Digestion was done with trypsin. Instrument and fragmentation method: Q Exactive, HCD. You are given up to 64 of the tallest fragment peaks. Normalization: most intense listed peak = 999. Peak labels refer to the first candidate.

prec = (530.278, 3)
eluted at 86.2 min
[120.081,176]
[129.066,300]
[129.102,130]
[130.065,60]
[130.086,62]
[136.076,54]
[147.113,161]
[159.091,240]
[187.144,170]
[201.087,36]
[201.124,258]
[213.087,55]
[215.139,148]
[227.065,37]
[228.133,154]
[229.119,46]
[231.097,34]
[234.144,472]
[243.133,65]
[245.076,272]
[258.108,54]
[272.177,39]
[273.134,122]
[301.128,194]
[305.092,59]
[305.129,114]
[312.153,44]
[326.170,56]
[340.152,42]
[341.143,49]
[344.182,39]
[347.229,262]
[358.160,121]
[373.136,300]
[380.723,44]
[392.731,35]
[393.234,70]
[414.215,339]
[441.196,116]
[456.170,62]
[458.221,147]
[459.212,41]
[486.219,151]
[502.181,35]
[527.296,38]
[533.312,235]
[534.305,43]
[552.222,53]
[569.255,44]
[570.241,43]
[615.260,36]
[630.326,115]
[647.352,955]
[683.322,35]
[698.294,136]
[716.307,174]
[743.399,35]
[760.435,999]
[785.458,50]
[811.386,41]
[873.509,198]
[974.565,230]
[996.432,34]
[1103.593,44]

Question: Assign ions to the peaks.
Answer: 147.113 [y1], 234.144 [y2], 347.229 [y3], 533.312 [y4], 647.352 [y5], 760.435 [y6], 380.723 [y6(2+)], 873.509 [y7], 974.565 [y8], 129.066 [b2], 258.108 [b3], 373.136 [b4], 486.219 [b5], 615.260 [b6], 716.307 [b7], 129.102 [y1-18], 130.086 [y1-17], 630.326 [y5-17], 743.399 [y6-17], 698.294 [b7-18], 811.386 [b8-18], 458.221 [a5], 187.144 [TL-28 internal], 201.087 [AE internal], 201.124 [LS internal], 213.087 [ET-18 internal], 215.139 [TL internal], 227.065 [ED-18 internal], 228.133 [LN internal], 229.119 [DI internal], 231.097 [ET internal], 243.133 [IE internal], 245.076 [ED internal], 273.134 [NW-28 internal], 301.128 [NW internal], 326.170 [IET-18 internal], 340.152 [EDI-18 internal], 344.182 [IET internal], 358.160 [EDI internal], 414.215 [LNW internal], 527.296 [LLNW internal], 159.091 [imm. W]

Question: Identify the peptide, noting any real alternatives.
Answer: GAEDIETLLNWLSK
Probability: 0.99

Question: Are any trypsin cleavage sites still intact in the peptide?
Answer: No site was missed.